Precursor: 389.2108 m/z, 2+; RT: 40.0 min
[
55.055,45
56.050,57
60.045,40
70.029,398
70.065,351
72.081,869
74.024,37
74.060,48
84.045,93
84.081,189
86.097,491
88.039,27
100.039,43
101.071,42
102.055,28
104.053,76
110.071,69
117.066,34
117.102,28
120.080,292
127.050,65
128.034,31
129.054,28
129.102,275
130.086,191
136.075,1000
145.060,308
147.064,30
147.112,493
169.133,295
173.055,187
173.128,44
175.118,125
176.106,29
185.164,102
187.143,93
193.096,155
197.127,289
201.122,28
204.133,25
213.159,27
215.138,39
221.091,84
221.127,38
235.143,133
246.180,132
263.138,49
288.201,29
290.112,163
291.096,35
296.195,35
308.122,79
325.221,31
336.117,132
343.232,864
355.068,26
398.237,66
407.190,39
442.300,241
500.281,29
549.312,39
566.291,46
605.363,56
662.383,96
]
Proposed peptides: unidentified

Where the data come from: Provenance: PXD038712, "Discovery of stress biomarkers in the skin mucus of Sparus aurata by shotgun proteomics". The sample under study is from Sparus aurata. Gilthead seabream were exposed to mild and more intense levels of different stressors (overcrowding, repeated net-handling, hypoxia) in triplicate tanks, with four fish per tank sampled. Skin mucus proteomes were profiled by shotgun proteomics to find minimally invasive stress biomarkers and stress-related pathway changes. Sample conditions: material: skin mucus; treatment: hypoxia. Protease for the digest: trypsin. Acquisition instrument: Q Exactive.